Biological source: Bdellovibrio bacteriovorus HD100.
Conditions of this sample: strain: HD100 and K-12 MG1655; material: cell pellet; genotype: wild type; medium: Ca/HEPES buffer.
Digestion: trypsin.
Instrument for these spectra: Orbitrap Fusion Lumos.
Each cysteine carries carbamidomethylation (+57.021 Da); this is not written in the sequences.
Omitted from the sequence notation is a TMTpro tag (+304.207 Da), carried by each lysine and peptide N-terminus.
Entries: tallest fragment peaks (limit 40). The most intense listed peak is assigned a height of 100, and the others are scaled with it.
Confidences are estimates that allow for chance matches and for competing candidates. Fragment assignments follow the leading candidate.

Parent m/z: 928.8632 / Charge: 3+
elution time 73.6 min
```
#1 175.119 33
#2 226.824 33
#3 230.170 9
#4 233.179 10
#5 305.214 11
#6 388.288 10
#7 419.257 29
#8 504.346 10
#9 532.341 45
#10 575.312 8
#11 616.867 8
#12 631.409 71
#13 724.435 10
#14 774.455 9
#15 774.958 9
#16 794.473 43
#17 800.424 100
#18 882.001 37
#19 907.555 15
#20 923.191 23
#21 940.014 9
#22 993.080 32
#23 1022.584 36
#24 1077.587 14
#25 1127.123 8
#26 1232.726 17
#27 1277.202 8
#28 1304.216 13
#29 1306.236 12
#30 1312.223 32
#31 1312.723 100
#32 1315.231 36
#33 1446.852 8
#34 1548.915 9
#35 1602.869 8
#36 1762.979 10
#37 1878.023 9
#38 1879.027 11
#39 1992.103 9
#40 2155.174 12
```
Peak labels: 800.424 is y7, 631.409 is b3, 532.341 is b2, 794.473 is b4, 882.001 is y14 2+, 1022.584 is b6, 175.119 is y1, 993.080 is b13 2+, 419.257 is b1, 923.191 is prec-NH3 3+, 1232.726 is y8, 907.555 is b5, 1077.587 is y17 2+, 305.214 is whole tag, 1879.027 is y15 M+1, 504.346 is a2, 774.958 is y11 2+ M+1, 1878.023 is y15, 774.455 is y11 2+, 1446.852 is y10, 1127.123 is y18 2+, 616.867 is y8 2+, 575.312 is y5
Likeliest peptide: NLVYLDSGATTLKPQSVVDR [99%]
Calculated mass: 2783.5678 Da
Cleavages seen: 12 of 19
From protein: Cysteine desulfurase (csdB, Q6MRA3)
Measured neutral mass: 2783.568 Da
Order not shown by the fragments: S7-A9, T11-L12, P14-Q15, S16-D19